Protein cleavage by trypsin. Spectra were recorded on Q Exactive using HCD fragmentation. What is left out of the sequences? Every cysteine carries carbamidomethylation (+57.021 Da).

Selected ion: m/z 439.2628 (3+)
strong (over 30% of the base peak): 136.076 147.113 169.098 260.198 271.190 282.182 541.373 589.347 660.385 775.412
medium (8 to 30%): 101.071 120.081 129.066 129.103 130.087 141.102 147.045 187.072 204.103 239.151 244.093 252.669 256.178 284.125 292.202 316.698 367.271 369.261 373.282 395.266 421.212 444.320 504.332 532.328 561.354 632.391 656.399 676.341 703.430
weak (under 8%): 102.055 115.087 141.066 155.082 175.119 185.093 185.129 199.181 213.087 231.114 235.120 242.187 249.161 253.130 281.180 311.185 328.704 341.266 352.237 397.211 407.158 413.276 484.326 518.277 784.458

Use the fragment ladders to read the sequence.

The precursor at m/z 439.2628, charge 3+, has a neutral mass of 1314.767 Da.

The y ladder begins at 19.018 (water plus a proton) and is read from the C-terminus:
y1 147.113: +128.095 = K
y2 260.198: +113.085 = L/I
y3 373.282: +113.084 = L/I
y4 444.320: +71.038 = A
y5 541.373: +97.053 = P
y6 656.399: +115.026 = D
y ion 784.458: +128.059 = a gap that fits Q, or A + G (order open)
MH+ minus the last y ion: 531.32 = a gap that this step does not resolve

b ions, from the N-terminus, starting at a proton (1.007):
b2 256.178: +255.171 = a gap that fits R + V (order open)
b3 369.261: +113.083 = L/I
b4 532.328: +163.067 = Y
b5 589.347: +57.019 = G
b6 660.385: +71.038 = A
b7 775.412: +115.027 = D

Together the steps give <255.171>LYGADPALLK, with each open stretch written as its mass. L stands for leucine or isoleucine, which have the same mass.

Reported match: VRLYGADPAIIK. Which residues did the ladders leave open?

Gap 255.171 -> VR (255.170)
Total: 1314.766 Da calculated, 1314.767 Da from the precursor.

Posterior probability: 99%
Ion assignments: 101.071 internal GA-CO, 129.066 internal GA, 129.103 y1-H2O, 130.087 y1-NH3, 136.076 imm(Y), 141.102 internal PA-CO, 147.113 y1, 169.098 internal PA, 185.093 internal DP-CO, 185.129 internal AI, 187.072 internal AD, 213.087 internal DP, 239.151 b2-NH3, 242.187 y2-H2O, 244.093 internal GAD, 256.178 b2, 260.198 y2, 271.190 y5²⁺, 282.182 internal PAI, 284.125 internal ADP, 328.704 y6²⁺, 341.266 a3, 352.237 b3-NH3, 369.261 b3, 373.282 y3, 395.266 internal PAII, 397.211 internal DPAI, 407.158 internal YGAD, 444.320 y4, 504.332 a4, 532.328 b4, 541.373 y5, 561.354 a5, 589.347 b5, 632.391 a6, 656.399 y6, 660.385 b6, 775.412 b7, 784.458 y8